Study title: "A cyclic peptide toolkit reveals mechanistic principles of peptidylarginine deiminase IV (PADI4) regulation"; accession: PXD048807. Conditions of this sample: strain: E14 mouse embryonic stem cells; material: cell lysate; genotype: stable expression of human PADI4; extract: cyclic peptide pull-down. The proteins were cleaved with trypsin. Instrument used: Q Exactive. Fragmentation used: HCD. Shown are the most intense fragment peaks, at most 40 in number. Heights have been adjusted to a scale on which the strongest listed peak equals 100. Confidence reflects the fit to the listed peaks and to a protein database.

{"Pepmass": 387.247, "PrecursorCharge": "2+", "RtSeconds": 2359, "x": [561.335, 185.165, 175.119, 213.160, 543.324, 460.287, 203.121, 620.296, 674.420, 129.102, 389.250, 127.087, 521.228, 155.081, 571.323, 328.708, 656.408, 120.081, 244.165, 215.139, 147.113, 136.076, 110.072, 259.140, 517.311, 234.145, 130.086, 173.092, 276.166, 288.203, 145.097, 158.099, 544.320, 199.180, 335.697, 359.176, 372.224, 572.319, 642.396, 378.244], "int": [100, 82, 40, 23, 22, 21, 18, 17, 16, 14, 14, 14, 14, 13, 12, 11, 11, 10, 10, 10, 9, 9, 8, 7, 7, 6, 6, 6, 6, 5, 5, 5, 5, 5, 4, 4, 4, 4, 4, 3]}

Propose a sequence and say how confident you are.
VLTALTR
Conf.: very strong
Next best: none

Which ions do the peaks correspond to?
175.119 y1, 276.166 y2, 389.250 y3, 460.287 y4, 561.335 y5, 674.420 y6, 213.160 b2, 259.140 y2-NH3, 372.224 y3-NH3, 543.324 y5-H2O, 656.408 y6-H2O, 328.708 y6-H2O++, 185.165 a2, 378.244 precursor-H2O++, 145.097 internal TA-CO, 155.081 internal TA-H2O, 173.092 internal TA, 215.139 internal LT

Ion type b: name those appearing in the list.
b2.

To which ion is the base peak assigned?
The ion at m/z 561.335 is y5, corresponding to the last 5 residues (TALTR), charge 1+.

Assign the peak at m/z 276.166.
m/z 276.166 represents y2, namely the last 2 residues (TR), charge 1+.

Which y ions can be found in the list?
y1, y2, y3, y4, y5 and y6.